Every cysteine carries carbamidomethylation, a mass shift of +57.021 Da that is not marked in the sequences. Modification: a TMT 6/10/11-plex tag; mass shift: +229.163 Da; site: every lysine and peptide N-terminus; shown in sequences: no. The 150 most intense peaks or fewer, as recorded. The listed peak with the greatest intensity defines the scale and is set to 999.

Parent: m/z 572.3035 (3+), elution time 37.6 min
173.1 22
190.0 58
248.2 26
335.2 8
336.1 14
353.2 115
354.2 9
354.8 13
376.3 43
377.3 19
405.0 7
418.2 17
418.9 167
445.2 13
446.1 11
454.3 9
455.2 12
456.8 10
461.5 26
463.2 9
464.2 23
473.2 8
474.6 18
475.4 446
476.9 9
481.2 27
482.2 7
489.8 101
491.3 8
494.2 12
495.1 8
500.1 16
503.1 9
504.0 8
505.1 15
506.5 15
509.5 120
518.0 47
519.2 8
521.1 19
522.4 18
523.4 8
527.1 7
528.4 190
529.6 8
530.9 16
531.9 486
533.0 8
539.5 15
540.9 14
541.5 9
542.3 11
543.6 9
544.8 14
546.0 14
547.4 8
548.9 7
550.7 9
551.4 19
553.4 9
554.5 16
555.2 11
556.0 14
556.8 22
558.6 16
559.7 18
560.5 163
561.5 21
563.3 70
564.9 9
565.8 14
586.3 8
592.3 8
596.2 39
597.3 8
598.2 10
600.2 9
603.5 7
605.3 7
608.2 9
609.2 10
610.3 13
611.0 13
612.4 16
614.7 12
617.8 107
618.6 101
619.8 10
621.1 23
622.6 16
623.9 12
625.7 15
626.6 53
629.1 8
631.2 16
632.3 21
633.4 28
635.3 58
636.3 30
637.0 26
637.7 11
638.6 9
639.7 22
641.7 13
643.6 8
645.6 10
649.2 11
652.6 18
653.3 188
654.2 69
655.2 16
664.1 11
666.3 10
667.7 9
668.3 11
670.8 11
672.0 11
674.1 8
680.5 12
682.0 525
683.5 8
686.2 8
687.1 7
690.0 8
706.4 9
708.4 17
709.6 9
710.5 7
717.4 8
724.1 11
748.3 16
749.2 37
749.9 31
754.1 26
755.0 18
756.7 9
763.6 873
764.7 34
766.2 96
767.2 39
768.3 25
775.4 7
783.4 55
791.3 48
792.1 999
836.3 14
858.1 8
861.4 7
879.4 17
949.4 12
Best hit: HIEVQILGDQYGN
Confidence in the match: near certain
Alternative assignments: none in contention
Modified residues: only the fixed ones
Molecular formula: C73[13C]4H120N19[15N]O24
Mass error: -0.1 ppm
Intensity explained: 66%
Backbone bonds with an ion: 8 of 12
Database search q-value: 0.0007
Source protein: Pyruvate carboxylase, mitochondrial (PC, P11498)
Species: Homo sapiens
Measured neutral mass: 1713.889 Da
Order not fixed by the main ion series: H1-Q5
Matched peaks: 792.1: b12++; 763.6: b11++; 682.0: b10++; 531.9: b7++; 475.4: b6++; 653.3: y6; 418.9: b5++; 560.5: b8++; 353.2: y3; 617.8: b9++; 766.2: y7; 654.2: y6 iso1; 635.3: y6-H2O; 190.0: y2; 767.2: y7 iso1; 596.2: y5; 636.3: y6-H2O iso1; 481.2: y4; 464.2: y4-NH3; 173.1: y2-NH3; 354.2: y3 iso1; 597.3: y5 iso1; 482.2: y4 iso1

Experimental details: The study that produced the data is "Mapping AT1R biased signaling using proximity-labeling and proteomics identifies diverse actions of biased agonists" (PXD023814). Species sampled: Homo sapiens. Conditions of this sample: material: cells (streptavidin-enriched proximity-labeled proteins); genotype: doxycycline-inducible AT1R-APEX overexpression; extract: biotin-streptavidin enrichment; method: TMT multiplexed labeling, Orbitrap. The protein sample was treated with trypsin for digestion. Precursor fragmentation: CID. MS2 resolution: low (0.5 m/z tolerance).